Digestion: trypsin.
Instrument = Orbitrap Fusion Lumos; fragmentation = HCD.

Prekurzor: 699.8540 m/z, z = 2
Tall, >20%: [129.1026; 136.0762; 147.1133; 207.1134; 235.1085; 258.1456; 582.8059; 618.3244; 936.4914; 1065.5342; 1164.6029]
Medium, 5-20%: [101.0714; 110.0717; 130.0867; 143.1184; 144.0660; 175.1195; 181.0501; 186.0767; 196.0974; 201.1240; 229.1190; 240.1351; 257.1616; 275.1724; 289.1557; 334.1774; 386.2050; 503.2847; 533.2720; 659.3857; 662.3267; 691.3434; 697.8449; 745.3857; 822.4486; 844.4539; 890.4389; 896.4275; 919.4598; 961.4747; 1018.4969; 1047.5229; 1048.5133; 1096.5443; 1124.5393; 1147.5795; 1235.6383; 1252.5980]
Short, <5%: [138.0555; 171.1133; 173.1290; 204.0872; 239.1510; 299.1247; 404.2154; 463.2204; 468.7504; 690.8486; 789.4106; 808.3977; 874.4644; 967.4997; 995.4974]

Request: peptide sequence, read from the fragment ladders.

The 2+ precursor ion, m/z 699.8540, has neutral mass 1397.693 Da.

For the y series, read from the C-terminus and start from water plus a proton (19.018):
y1 147.1133: +128.0955 = K
y2 275.1724: +128.0591 = Q
y3 404.2154: +129.0430 = E
y4 503.2847: +99.0693 = V
y5 659.3857: +156.1010 = R
y6 822.4486: +163.0629 = Y
y7 936.4914: +114.0428 = N
y8 1065.5342: +129.0428 = E
y9 1164.6029: +99.0687 = V
y10 1235.6383: +71.0354 = A
Final y -> MH+: 163.06 = Y

From the N-terminus, the b series, with one proton (1.007) as its origin:
b2 235.1085: +234.1012 = tentatively A + Y, or F + S, or H + P, order unknown
b3 334.1774: +99.0689 = V
b4 463.2204: +129.0430 = E
b ion 896.4275: +433.2071 = a gap, not read here
b ion 995.4974: +99.0699 = V
b ion 1124.5393: +129.0419 = E
b ion 1252.5980: +128.0587 = Q
Step from the last b ion to MH+ less water: 128.09 = K

Match = YAVENYRVEQK, mass (calc.) = 1397.694 Da.

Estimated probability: 99%
Interpreted peaks:
147.1133 y1
275.1724 y2
404.2154 y3
503.2847 y4
659.3857 y5
822.4486 y6
936.4914 y7
468.7504 y7++
1065.5342 y8
533.2720 y8++
1164.6029 y9
582.8059 y9++
1235.6383 y10
618.3244 y10++
235.1085 b2
334.1774 b3
463.2204 b4
896.4275 b7
995.4974 b8
1124.5393 b9
1252.5980 b10
129.1026 y1-H2O
130.0867 y1-NH3
257.1616 y2-H2O
258.1456 y2-NH3
386.2050 y3-H2O
919.4598 y7-NH3
1047.5229 y8-H2O
1048.5133 y8-NH3
1147.5795 y9-NH3
207.1134 a2
967.4997 a8
1096.5443 a9
690.8486 parent-H2O++
691.3434 parent-NH3++
143.1184 int(AV-CO)
171.1133 int(AV)
201.1240 int(VE-CO)
229.1190 int(VE)
101.0714 imm Q
136.0762 imm Y